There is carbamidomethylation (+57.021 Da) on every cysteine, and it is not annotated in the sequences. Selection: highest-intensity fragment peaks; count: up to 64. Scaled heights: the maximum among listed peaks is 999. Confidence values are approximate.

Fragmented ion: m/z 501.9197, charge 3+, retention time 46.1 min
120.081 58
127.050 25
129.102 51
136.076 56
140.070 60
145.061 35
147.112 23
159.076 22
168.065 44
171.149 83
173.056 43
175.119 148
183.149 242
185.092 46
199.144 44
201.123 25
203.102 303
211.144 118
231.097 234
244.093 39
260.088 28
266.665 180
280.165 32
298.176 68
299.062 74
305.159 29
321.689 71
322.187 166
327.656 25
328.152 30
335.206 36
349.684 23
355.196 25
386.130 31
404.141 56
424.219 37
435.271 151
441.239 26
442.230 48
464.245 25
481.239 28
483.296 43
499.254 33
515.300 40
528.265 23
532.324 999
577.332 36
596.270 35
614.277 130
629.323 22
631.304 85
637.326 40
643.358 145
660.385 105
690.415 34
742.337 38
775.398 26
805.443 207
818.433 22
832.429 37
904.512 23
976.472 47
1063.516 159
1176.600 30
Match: TEPLSGSGDQPLFR, probability 0.99
Modified residues: none
Calculated monoisotopic mass: 1502.7365 Da
Matched intensity: 69%
Bond coverage: 10 of 13
Protein: Transmembrane emp24 domain-containing protein 6 (TMED6, Q8WW62)
Location: 24-37
Taxon: Homo sapiens
Observed mass: 1502.737 Da
Ion assignments: {"Imm-F": 120.081, "internal-SG-18": 127.050, "internal-SG": 145.061, "internal-GD": 173.056, "y1": 175.119, "internal-PL-28": 183.149, "internal-LS": 201.123, "a2": 203.102, "internal-PL": 211.144, "b2": 231.097, "internal-DQ": 244.093, "internal-SGD": 260.088, "y4^2": 266.665, "internal-PLS-18": 280.165, "internal-PLS": 298.176, "y2-17": 305.159, "y2": 322.187, "b3": 328.152, "internal-PLSG": 355.196, "y3": 435.271, "internal-PLSGS": 442.230, "internal-PLSGSG": 499.254, "y4-17": 515.300, "b5": 528.265, "y4": 532.324, "y12^2": 637.326, "y5-17": 643.358, "y5": 660.385, "y7": 832.429, "y10": 1063.516, "y11": 1176.600}

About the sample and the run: Species sampled: Homo sapiens. Digestion protease: trypsin. Tandem mass spectra were obtained by HCD.